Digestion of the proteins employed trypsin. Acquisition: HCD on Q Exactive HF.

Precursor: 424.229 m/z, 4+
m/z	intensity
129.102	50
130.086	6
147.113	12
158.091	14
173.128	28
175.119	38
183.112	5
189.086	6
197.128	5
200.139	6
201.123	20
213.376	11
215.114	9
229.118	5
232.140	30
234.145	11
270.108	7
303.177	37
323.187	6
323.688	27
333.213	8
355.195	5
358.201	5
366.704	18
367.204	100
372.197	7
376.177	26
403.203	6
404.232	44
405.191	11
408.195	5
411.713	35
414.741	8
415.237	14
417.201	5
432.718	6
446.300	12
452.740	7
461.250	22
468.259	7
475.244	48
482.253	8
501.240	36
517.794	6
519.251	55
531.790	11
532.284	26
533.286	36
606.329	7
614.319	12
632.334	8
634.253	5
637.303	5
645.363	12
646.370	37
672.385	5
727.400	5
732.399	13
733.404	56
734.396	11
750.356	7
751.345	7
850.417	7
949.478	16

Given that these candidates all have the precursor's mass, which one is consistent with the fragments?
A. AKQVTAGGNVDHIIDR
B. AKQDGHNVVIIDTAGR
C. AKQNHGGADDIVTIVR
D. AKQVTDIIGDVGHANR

AKQDGHNVVIIDTAGR, candidate B. b and y ions matched in the spectrum: 2 for A, 13 for B, 2 for C and 2 for D.

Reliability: 99%
Interpreted peaks: 175.119 is y1, 232.140 is y2, 303.177 is y3, 519.251 is y5, 632.334 is y6, 200.139 is b2, 637.303 is b6, 751.345 is b7, 376.177 is b7^2+, 850.417 is b8, 949.478 is b9, 475.244 is b9^2+, 531.790 is b10^2+, 158.091 is y1-NH3, 215.114 is y2-NH3, 501.240 is y5-H2O, 614.319 is y6-H2O, 183.112 is b2-NH3, 417.201 is b8-NH3^2+, 408.195 is int GHNV